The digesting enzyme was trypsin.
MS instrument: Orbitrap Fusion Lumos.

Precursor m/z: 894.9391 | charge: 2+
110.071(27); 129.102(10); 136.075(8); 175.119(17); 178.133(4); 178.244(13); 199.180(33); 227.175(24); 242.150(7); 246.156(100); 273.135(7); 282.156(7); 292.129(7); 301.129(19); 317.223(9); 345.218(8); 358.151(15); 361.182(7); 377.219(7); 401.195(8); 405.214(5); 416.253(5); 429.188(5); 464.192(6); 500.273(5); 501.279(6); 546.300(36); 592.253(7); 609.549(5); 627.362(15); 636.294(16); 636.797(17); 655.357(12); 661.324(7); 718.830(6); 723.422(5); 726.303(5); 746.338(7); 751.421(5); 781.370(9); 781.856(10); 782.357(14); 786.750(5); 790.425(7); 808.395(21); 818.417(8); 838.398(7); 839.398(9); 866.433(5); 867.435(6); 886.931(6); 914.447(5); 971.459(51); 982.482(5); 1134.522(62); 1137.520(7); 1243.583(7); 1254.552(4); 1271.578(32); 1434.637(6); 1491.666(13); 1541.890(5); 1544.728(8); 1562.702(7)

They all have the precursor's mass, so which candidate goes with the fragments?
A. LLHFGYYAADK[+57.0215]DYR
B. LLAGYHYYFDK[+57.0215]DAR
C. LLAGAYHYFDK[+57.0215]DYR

Final answer: B, LLAGYHYYFDK[+57.0215]DAR. Matched b and y ions stand at 5 for A, 20 for B and 8 for C.

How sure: fairly high
Interpreted peaks: y1 at 175.12, y2 at 246.16, y3 at 361.18, y4 at 546.30, y5 at 661.32, y6 at 808.40, y7 at 971.46, y8 at 1134.52, y9 at 1271.58, y9++ at 636.29, y10 at 1434.64, y11 at 1491.67, y11++ at 746.34, y12 at 1562.70, y12++ at 781.86, y13++ at 838.40, b2 at 227.18, b6 at 655.36, b7 at 818.42, b10 at 1243.58, y9-NH3 at 1254.55, a2 at 199.18, a6 at 627.36, a7 at 790.43, int LAG at 242.15, int YH-CO at 273.14, int AGY at 292.13, int YH at 301.13, int GYH at 358.15, int LAGY at 405.21, int AGYH at 429.19, int YHY at 464.19, immonium H at 110.07, immonium Y at 136.08, y9++ isotope at 636.80, y12++ isotope at 782.36